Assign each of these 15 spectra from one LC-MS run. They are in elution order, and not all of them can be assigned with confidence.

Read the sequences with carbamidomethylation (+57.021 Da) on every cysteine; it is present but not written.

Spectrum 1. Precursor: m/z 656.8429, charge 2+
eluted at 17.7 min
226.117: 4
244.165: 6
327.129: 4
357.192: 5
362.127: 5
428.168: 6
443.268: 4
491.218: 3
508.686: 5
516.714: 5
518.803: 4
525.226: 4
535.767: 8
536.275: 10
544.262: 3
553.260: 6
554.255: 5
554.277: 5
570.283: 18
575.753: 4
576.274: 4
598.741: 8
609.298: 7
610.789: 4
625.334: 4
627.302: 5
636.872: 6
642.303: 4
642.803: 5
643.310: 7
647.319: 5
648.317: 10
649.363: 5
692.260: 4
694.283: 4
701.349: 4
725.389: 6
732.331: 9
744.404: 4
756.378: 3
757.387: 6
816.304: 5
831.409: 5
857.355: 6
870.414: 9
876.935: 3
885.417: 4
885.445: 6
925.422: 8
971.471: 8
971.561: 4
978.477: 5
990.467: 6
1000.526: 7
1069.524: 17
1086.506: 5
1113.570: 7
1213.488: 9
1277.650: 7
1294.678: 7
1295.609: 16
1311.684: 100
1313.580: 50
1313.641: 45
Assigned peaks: 244.17 = y2; 443.27 = b4; 553.26 = y5-17; 570.28 = y5; 627.30 = b6-17; 648.32 = parent-17^2+; 725.39 = b7-18; 756.38 = y7; 870.41 = y8; 1069.52 = b10
Assignment: TVNKNSVPNDPK
Match confidence: low

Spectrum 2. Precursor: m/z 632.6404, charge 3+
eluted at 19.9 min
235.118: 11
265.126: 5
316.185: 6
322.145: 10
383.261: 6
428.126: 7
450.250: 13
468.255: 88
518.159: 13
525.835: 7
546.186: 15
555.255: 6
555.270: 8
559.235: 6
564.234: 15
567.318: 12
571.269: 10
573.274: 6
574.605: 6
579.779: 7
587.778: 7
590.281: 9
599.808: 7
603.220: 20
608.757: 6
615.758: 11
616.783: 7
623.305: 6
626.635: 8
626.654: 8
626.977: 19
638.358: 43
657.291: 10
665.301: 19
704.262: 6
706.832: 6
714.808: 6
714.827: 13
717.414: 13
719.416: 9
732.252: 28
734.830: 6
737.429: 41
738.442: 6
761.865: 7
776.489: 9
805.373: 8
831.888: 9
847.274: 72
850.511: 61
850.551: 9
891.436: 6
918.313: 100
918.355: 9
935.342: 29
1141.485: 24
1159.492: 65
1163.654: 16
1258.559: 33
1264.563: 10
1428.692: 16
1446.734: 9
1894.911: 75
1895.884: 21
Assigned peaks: 235.12 = int(PH); 383.26 = int(LVAV); 450.25 = y4-18; 468.26 = y4; 546.19 = b5; 567.32 = y5; 626.64 = parent-18^3+; 638.36 = y6; 665.30 = b13^2+; 714.83 = b14^2+; 719.42 = y7-18; 732.25 = b7; 737.43 = y7; 831.89 = b16^2+; 847.27 = b8; 850.51 = y8; 918.31 = b9; 1141.49 = b11-18; 1159.49 = b11; 1258.56 = b12
Assignment: M[Oxidation]T[Dehydrated]DEAGEDAKLVAVPHSK
Match confidence: very low
Lower-ranked matches: M[Oxidation]TDE[Dehydrated]AGEDAKLVAVPHSK [very low]; M[Oxidation]TD[Dehydrated]EAGEDAKLVAVPHSK [very low]; M[Oxidation]TDEAGE[Dehydrated]DAKLVAVPHSK [very low]

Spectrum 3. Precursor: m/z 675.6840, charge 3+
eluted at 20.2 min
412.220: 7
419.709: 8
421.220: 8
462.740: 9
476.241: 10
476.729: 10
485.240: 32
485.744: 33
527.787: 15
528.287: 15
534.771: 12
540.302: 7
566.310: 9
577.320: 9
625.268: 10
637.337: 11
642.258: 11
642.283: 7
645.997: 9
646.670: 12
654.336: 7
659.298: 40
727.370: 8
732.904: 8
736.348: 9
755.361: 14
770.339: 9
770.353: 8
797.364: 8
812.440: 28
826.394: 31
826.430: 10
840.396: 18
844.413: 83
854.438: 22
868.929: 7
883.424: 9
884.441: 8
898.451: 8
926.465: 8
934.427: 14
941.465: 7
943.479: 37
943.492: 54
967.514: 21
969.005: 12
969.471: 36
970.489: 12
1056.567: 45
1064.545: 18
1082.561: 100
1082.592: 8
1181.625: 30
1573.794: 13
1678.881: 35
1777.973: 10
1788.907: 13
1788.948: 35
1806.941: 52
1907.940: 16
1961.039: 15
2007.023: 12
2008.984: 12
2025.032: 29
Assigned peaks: 476.73 = b8-17^2+; 485.24 = b8^2+; 485.74 = b8^2+ isotope; 659.30 = y6; 826.39 = y8-18; 840.40 = y15-18^2+; 844.41 = y8; 943.48 = y9; 969.47 = b8; 1056.57 = y10; 1064.55 = b9-18; 1082.56 = b9; 1181.63 = b10; 1678.88 = b15; 1806.94 = b16; 2025.03 = parent
Assignment: AKKPDNWEIVGKPQSQEA
Match confidence: high
Monoisotopic mass: 2024.0327 Da
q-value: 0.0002
Taxon: Escherichia coli
Cleavage: one end was not made by the enzyme

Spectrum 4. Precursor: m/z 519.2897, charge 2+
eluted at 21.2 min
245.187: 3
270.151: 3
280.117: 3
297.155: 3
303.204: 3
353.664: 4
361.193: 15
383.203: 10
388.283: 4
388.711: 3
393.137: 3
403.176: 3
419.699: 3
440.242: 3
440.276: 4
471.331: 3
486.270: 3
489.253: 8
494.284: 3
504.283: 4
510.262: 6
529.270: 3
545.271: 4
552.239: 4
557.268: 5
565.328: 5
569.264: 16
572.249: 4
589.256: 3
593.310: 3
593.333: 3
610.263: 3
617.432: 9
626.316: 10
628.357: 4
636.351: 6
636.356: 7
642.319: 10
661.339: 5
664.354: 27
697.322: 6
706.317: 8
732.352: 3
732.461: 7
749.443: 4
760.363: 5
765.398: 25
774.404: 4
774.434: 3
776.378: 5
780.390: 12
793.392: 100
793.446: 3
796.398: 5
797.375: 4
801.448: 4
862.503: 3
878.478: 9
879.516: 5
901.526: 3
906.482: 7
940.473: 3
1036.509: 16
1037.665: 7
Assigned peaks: 245.19 = y2; 593.31 = b5; 636.36 = a6; 664.35 = b6; 765.40 = a7; 793.39 = b7; 801.45 = y7; 906.48 = b8
Assignment: HVREAAEIL
Match confidence: high
Monoisotopic mass: 1036.5665 Da
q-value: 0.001
Taxon: Escherichia coli
Cleavage: one end was not made by the enzyme

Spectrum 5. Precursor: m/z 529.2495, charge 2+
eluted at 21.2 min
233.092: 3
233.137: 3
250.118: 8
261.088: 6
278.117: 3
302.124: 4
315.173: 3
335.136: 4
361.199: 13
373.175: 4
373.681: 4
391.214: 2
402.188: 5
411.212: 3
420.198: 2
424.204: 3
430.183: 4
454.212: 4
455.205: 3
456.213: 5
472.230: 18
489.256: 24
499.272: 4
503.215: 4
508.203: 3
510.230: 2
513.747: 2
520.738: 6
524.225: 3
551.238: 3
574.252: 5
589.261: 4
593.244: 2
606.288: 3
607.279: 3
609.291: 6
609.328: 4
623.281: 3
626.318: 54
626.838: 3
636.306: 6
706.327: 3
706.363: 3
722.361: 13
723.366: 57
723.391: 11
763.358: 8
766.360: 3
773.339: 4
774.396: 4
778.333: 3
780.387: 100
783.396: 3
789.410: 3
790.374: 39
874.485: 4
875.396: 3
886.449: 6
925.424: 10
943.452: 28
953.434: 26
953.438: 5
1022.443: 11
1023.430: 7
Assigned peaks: 250.12 = a2; 261.09 = b2-17; 278.12 = b2; 335.14 = b3; 361.20 = y2; 420.20 = int(GPHQ); 455.21 = int(YGPH); 472.23 = y7^2+; 489.26 = y3; 520.74 = parent-17^2+; 551.24 = b5-18; 609.29 = y4-17; 626.32 = y4; 723.37 = y5; 763.36 = y6-17; 780.39 = y6; 943.45 = y7
Assignment: NYGPHQWR
Match confidence: very high
Monoisotopic mass: 1056.4890 Da
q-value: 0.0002
Taxon: Escherichia coli
Cleavage: one end was not made by the enzyme

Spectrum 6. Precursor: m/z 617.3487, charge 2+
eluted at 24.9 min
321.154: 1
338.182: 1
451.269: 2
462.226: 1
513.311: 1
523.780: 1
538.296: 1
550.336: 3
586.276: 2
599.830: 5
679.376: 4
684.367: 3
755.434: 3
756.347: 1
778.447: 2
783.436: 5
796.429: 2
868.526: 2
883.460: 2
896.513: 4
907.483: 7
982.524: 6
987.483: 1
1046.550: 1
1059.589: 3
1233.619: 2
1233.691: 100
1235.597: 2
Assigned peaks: 321.15 = y2-17; 338.18 = y2; 451.27 = y3; 523.78 = y8-17^2+; 538.30 = b5-17; 550.34 = y4; 679.38 = y5; 684.37 = b6; 778.45 = y6; 783.44 = b7; 868.53 = a8; 896.51 = b8; 907.48 = y7; 1046.55 = y8-17; 1059.59 = b9; 1233.69 = parent
Assignment: GLREVEVIYR
Match confidence: very high
Monoisotopic mass: 1232.6877 Da
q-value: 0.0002
Cleavage: one end was not made by the enzyme

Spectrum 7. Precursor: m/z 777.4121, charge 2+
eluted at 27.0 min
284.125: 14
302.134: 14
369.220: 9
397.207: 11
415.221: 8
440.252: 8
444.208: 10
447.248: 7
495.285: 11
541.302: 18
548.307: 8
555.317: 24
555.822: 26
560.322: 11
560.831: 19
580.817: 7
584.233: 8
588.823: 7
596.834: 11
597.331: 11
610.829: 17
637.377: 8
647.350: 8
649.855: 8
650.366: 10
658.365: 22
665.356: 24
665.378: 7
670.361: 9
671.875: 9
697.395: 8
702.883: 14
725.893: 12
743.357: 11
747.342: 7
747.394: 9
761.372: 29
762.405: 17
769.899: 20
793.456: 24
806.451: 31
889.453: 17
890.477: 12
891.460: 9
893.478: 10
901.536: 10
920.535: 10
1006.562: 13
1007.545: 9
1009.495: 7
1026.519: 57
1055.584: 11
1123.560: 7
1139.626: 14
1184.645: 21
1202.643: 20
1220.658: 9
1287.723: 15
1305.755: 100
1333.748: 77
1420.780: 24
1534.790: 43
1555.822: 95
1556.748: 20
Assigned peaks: 284.13 = b3-18; 302.13 = b3; 397.21 = b4-18; 415.22 = b4; 444.21 = y4-18; 610.83 = b11^2+; 647.35 = b6-18; 658.37 = b12-18^2+; 665.36 = b6; 670.36 = y12^2+; 743.36 = y7-18; 761.37 = y7; 793.46 = b7; 889.45 = y8; 1009.50 = y9-17; 1026.52 = y9; 1202.64 = b11-18; 1220.66 = b11; 1305.76 = a12; 1333.75 = b12; 1420.78 = b13
Assignment: DVSLLHKPTTQISD
Match confidence: very high
Monoisotopic mass: 1552.8097 Da
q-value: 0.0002
Taxon: Escherichia coli
Cleavage: one end was not made by the enzyme

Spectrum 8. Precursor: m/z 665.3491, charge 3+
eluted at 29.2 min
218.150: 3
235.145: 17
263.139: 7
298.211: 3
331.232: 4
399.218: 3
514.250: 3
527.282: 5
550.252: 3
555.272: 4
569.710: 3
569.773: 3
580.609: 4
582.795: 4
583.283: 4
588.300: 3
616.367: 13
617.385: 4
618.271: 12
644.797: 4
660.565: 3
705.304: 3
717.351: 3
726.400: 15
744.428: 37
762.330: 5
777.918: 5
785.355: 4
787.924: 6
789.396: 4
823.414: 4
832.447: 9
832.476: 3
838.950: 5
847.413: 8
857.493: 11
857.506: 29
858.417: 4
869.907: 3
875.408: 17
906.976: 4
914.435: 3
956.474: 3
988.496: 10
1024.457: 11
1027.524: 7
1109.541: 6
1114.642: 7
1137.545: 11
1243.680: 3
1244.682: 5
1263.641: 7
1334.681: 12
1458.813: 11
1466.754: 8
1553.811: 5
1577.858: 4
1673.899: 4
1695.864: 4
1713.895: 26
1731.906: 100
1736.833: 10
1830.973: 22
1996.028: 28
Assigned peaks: 218.15 = y2; 235.15 = a2; 263.14 = b2; 298.21 = int(LIA); 331.23 = y3; 616.37 = y6; 744.43 = y7; 823.41 = b16-18^2+; 857.51 = y8; 906.98 = y18-18^2+; 1024.46 = b10; 1109.54 = a11; 1114.64 = y11; 1137.55 = b11; 1243.68 = y12; 1244.68 = y12 isotope; 1458.81 = y14; 1713.90 = y17-18; 1731.91 = y17; 1830.97 = y18
Assignment: YVGTDSKESGIIQGDLIAK
Match confidence: very high
Monoisotopic mass: 1993.0368 Da
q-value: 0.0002
Taxon: Escherichia coli
Cleavage: one end was not made by the enzyme

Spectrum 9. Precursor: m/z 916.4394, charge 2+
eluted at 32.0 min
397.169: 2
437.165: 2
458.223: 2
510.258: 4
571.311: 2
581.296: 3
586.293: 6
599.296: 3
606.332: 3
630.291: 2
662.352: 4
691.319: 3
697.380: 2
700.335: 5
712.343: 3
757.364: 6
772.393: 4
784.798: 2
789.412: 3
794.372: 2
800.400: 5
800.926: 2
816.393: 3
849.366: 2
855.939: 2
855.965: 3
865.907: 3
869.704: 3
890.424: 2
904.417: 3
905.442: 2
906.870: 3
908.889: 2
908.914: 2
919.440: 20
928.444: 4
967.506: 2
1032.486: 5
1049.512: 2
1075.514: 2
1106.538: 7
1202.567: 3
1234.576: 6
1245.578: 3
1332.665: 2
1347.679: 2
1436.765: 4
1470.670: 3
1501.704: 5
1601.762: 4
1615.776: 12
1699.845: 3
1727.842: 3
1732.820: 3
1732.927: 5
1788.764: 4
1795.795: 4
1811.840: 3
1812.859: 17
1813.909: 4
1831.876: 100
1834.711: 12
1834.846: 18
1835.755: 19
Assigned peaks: 586.29 = y5; 630.29 = b6; 700.34 = y6; 757.36 = y7; 800.40 = b8; 904.42 = y8; 928.44 = b9; 1032.49 = y9; 1075.51 = b10; 1699.85 = b16; 1831.88 = parent
Assignment: LGEAMQAVQFGNPAERN
Match confidence: high
Monoisotopic mass: 1830.8683 Da
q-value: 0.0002
Taxon: Escherichia coli
Cleavage: one end was not made by the enzyme

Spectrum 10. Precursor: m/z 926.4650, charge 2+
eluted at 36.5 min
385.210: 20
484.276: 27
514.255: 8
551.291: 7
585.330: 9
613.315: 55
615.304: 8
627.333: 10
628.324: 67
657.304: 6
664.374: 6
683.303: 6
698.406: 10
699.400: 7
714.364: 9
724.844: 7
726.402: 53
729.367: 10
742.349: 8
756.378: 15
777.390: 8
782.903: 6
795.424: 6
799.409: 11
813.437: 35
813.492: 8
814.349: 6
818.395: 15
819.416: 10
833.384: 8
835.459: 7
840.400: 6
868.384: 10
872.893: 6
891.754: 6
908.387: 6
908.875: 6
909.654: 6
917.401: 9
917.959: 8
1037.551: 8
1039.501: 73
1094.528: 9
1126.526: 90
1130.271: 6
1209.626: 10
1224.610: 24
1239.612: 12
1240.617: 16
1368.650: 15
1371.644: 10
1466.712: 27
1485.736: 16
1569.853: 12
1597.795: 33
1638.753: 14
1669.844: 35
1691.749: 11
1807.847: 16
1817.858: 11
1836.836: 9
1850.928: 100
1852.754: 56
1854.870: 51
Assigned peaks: 385.21 = b4; 484.28 = b5; 613.32 = b6; 628.32 = y5; 698.41 = a7; 726.40 = b7; 795.42 = b8-18; 813.44 = b8; 917.96 = parent-17^2+; 1039.50 = y9; 1126.53 = y10; 1224.61 = b12; 1239.61 = y11; 1240.62 = y11 isotope; 1368.65 = y12
Assignment: GVDLVEISPNAEPPVCR
Match confidence: high
Monoisotopic mass: 1850.9196 Da
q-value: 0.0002
Taxon: Escherichia coli
Cleavage: one end was not made by the enzyme

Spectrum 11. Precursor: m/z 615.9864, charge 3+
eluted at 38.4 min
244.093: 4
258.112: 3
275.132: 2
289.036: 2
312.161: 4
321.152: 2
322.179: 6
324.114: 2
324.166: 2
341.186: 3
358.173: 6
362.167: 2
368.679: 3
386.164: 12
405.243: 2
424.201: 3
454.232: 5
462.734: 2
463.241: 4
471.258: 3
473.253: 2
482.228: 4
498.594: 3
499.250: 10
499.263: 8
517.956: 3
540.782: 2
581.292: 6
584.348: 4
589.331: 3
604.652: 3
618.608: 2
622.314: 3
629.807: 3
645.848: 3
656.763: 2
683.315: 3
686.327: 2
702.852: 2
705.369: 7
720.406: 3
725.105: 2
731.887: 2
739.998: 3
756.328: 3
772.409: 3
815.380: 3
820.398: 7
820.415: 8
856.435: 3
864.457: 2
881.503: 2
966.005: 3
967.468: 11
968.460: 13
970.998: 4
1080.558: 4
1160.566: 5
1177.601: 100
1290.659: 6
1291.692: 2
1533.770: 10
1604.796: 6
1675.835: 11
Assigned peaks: 244.09 = int(DQ); 386.16 = int(AADQ); 454.23 = int(DQLP); 463.24 = y3; 540.78 = y8^2+; 645.85 = y10^2+; 705.37 = y5; 820.40 = y6; 967.47 = y7; 1080.56 = y8; 1160.57 = y9-17; 1177.60 = y9; 1533.77 = y12; 1604.80 = y13; 1675.84 = y14
Assignment: AVAADQLPLFDELCKR
Match confidence: very high
Monoisotopic mass: 1844.9455 Da
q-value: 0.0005
Taxon: Escherichia coli
Cleavage: one end was not made by the enzyme

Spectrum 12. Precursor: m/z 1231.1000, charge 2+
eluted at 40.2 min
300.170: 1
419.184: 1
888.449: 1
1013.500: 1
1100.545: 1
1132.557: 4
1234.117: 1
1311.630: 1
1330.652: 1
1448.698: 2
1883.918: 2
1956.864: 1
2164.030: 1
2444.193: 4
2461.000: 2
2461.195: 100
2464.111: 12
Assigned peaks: 300.17 = b2; 419.18 = y3; 888.45 = y8; 1013.50 = b9; 1100.55 = b10; 1132.56 = y10; 1311.63 = b13-18; 1448.70 = y14; 2461.20 = parent
Assignment: LWQGETQVASGTAPFGGEIIDER
Match confidence: high
Monoisotopic mass: 2460.1921 Da
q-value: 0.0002
Taxon: Escherichia coli
Cleavage: one end was not made by the enzyme

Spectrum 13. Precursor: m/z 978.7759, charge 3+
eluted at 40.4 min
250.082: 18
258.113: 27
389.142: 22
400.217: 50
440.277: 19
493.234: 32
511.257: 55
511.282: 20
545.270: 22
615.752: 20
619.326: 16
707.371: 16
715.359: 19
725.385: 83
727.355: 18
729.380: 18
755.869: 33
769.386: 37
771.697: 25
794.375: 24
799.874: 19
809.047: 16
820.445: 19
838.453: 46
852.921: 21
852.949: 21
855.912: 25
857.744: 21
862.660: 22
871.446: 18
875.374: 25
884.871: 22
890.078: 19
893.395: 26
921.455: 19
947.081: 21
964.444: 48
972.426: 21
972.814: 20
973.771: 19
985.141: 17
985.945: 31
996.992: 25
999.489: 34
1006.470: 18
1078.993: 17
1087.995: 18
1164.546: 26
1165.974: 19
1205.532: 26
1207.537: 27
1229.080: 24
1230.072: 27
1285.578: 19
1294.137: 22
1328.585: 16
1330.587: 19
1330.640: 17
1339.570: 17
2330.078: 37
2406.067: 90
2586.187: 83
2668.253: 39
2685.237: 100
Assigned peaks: 250.08 = y2; 258.11 = b2; 400.22 = int(QGLT); 511.26 = b5-18; 707.37 = b7-18; 725.39 = b7; 820.45 = b8-18; 838.45 = b8; 875.37 = y16-17^2+; 893.40 = y8; 964.44 = y9; 1164.55 = b22^2+; 1207.54 = y11; 1229.08 = b23^2+; 1330.59 = y25-17^2+; 2406.07 = y22; 2586.19 = b24; 2668.25 = b25-17; 2685.24 = b25
Assignment: EQGLTPVLCIGETEAENEAGKTEEVCA
Match confidence: high
Monoisotopic mass: 2933.3270 Da
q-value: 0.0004
Taxon: Escherichia coli
Cleavage: one end was not made by the enzyme

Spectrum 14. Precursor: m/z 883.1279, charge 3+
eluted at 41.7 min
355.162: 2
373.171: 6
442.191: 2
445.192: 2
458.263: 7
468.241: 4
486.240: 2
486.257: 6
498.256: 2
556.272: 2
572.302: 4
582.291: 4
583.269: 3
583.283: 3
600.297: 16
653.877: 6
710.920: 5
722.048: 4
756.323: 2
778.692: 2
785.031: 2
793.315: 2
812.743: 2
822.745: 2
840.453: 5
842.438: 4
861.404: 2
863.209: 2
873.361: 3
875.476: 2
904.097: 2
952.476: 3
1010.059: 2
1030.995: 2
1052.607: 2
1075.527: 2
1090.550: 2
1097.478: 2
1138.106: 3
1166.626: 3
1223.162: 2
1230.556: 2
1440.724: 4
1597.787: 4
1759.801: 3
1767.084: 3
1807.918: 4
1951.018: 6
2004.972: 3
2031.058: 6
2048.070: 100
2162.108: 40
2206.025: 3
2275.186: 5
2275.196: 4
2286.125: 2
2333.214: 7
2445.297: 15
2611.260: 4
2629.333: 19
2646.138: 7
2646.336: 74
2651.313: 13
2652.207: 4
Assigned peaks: 355.16 = b4-18; 373.17 = b4; 458.26 = a5; 468.24 = b5-18; 486.26 = b5; 572.30 = a6; 582.29 = b6-18; 583.27 = b6-17; 600.30 = b6; 653.88 = y11^2+; 875.48 = y16^2+; 1138.11 = y21^2+; 1223.16 = y23^2+; 1951.02 = y18; 2031.06 = y19-17; 2048.07 = y19; 2162.11 = y20; 2275.20 = y21; 2445.30 = y23
Assignment: SDLGLNPNSAGSDIRVPLPPLTEER
Match confidence: high
Monoisotopic mass: 2646.3613 Da
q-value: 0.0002
Taxon: Escherichia coli
Cleavage: one end was not made by the enzyme

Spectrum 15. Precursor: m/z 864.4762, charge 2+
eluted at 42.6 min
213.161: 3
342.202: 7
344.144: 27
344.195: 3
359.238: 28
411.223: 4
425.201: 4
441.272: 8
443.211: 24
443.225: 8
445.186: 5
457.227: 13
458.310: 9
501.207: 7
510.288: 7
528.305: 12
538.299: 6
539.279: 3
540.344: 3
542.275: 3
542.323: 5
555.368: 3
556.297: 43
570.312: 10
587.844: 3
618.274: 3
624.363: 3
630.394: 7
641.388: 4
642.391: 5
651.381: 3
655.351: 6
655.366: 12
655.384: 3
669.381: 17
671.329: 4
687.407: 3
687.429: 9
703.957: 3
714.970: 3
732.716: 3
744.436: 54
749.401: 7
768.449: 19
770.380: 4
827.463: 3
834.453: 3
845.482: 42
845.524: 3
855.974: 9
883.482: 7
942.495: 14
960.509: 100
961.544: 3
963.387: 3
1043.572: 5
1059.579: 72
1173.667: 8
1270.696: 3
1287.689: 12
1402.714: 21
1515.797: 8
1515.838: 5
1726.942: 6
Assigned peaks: 213.16 = b2; 344.14 = int(IDD); 359.24 = y3; 441.27 = b4; 443.21 = int(VIDD); 457.23 = int(IDDL); 458.31 = y4; 528.31 = a5; 556.30 = b5; 630.39 = y6; 641.39 = a6; 669.38 = b6; 744.44 = y8; 749.40 = y15-18^2+; 768.45 = b7; 845.48 = y9; 855.97 = parent-17^2+; 883.48 = b8; 942.50 = y10-18; 960.51 = y10; 1059.58 = y11; 1287.69 = y13; 1402.71 = y14; 1515.80 = y15
Assignment: IVIDDLVDTGGTAVAIR
Match confidence: very high
Monoisotopic mass: 1726.9465 Da
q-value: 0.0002
Taxon: Escherichia coli
Cleavage: one end was not made by the enzyme

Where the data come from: The study's record names Saccharomyces cerevisiae and Escherichia coli str. K-12 substr. W3110. Recorded for this sample: extract: newly synthesised protein eluate (amino acid-blocked streptavidin beads). Enzymatic digestion was performed using trypsin. Measurements were performed with Bruker Daltonics timsTOF series as the instrument.